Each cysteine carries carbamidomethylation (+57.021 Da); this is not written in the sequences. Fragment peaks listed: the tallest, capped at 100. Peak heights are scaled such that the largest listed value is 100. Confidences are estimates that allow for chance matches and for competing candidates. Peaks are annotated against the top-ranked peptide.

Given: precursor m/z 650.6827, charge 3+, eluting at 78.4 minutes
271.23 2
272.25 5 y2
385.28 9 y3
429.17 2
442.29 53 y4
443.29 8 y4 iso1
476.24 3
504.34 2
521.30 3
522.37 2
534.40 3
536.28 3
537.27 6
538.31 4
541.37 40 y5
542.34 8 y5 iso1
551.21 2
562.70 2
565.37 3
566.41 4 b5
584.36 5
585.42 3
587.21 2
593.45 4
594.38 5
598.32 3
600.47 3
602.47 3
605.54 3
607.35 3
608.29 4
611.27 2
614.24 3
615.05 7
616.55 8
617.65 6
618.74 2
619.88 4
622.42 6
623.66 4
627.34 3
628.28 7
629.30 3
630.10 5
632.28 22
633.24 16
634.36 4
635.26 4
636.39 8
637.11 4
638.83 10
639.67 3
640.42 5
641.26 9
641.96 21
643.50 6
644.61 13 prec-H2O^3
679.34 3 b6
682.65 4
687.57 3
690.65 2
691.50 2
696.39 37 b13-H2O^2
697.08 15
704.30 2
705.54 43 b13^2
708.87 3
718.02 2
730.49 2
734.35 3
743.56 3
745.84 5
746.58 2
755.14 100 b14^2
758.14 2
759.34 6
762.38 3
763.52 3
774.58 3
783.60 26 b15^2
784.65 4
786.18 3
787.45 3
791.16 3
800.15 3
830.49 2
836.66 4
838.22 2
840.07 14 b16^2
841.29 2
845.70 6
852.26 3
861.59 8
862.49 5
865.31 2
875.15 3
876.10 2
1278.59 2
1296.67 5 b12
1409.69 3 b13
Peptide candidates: {"FIGFTLGQDTDTLVGLPR": "99%"}
Chemical formula: C89H140N22O27
Calculated monoisotopic mass: 1949.0258 Da
Error: +0.2 ppm
Explained intensity: 50%
Backbone bonds with an ion: 7 of 17
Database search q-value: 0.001
From protein: Striatin-interacting proteins 2 (Strip2, Q8C9H6)
Species: Mus musculus
Measured neutral mass: 1949.026 Da
Residues whose order the peaks leave open: F1-T5, G7-T12, P17-R18

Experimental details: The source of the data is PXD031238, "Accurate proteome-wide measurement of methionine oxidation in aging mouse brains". The sample originates from Mus musculus. Sample conditions: strain: C57BL/6; material: brain cortex. The protease used was trypsin. MS2 spectra: CID, acquired on Orbitrap Fusion Lumos. Fragments were measured at unit resolution, so match them within 0.5 m/z.